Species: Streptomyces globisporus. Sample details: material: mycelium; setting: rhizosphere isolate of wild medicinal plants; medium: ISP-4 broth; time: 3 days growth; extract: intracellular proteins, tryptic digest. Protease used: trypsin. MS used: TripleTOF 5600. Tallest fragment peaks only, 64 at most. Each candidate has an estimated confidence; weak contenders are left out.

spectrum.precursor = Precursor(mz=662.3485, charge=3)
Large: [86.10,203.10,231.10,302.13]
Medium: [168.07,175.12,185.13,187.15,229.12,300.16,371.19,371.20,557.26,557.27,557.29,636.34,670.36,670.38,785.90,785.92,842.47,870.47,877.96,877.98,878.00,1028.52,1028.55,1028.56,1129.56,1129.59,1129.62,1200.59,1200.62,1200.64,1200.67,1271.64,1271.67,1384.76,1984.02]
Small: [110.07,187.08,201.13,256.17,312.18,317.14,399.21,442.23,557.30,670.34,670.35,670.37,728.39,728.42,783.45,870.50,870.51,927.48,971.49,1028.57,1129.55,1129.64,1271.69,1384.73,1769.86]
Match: TEALDALAATGTSLLGTSHR, almost certain
Modifications: none
Theoretical neutral mass: 1984.0225 Da
Error: +0.6 ppm
Explained intensity: 53%
Species: Streptomyces globisporus
Observed mass: 1984.024 Da
Assigned peaks:
mz,ion
86.10,immonium L/I
110.07,immonium H
175.12,y1
185.13,int. AL
203.10,a2
231.10,b2
300.16,int. ALD
302.13,b3
312.18,y2
371.19,int. ALDA
399.21,y3
557.29,y5
636.34,y13(2+)
670.37,y6
728.39,y15(2+)
783.45,y7
785.90,y16(2+)
870.47,y8
877.98,y18(2+)
1028.55,y10
1129.59,y11
1200.64,y12
1271.67,y13
1384.76,y14